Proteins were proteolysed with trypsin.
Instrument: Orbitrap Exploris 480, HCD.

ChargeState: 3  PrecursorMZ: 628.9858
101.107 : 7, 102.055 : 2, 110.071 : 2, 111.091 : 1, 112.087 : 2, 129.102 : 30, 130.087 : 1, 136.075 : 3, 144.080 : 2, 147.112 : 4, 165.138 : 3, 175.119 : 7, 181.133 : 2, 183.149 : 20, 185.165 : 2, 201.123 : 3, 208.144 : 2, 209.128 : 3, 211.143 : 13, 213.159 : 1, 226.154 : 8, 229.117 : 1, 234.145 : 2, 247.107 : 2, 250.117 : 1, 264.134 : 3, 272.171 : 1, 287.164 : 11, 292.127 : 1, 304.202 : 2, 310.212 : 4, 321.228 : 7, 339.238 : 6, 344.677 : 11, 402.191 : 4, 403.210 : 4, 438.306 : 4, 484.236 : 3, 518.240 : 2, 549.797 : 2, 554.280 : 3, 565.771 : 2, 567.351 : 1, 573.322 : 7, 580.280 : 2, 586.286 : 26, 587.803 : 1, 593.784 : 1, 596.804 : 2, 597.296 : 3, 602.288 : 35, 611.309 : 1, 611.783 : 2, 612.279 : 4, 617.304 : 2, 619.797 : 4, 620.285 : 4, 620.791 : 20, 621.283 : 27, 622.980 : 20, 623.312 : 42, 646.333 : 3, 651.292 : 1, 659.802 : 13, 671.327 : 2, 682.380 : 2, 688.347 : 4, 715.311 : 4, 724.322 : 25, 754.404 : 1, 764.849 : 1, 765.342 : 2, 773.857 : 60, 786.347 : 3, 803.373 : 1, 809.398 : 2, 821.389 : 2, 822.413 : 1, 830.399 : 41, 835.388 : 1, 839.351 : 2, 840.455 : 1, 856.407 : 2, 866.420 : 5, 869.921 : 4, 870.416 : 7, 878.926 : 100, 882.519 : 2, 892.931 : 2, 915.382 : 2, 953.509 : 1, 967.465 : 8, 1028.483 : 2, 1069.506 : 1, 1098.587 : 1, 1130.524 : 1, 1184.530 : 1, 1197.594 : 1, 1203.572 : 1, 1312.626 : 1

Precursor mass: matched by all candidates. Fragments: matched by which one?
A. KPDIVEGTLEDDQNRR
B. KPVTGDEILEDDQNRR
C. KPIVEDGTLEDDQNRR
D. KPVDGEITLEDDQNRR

Choice C, KPIVEDGTLEDDQNRR. Match counts for b and y ions: 16 for A, 13 for B, 21 for C and 13 for D.

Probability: 99%
Labelled peaks:
175.119  y1
573.322  y4
287.164  y4^2
688.347  y5
344.677  y5^2
803.373  y6
402.191  y6^2
1203.572  y10
602.288  y10^2
659.802  y11^2
724.322  y12^2
773.857  y13^2
830.399  y14^2
878.926  y15^2
586.286  y15^3
226.154  b2
339.238  b3
438.306  b4
567.351  b5
682.380  b6
1197.594  b11
1312.626  b12
671.327  y5-NH3
786.347  y6-NH3
915.382  y7-NH3
651.292  y11-NH3^2
715.311  y12-H2O^2
764.849  y13-H2O^2
765.342  y13-NH3^2
821.389  y14-H2O^2
869.921  y15-H2O^2
870.416  y15-NH3^2
208.144  b2-H2O
209.128  b2-NH3
321.228  b3-H2O
211.143  b4-NH3^2
101.107  a1
622.980  prec-H2O^3
623.312  prec-NH3^3
185.165  IV-CO internal
201.123  VE-CO internal
213.159  IV internal
229.117  VE internal
310.212  PIV internal
554.280  PIVED internal
102.055  immonium E
112.087  immonium R-NH3
Further peaks fit a co-eluting peptide: QYTGYKDMPR, charge 2, m/z 629.80; its peaks: y2 272.171, b2 292.127, y3 403.210, y4 518.240, y5 646.333, y6 809.398, y7 866.420, y8 967.465, y9 1130.524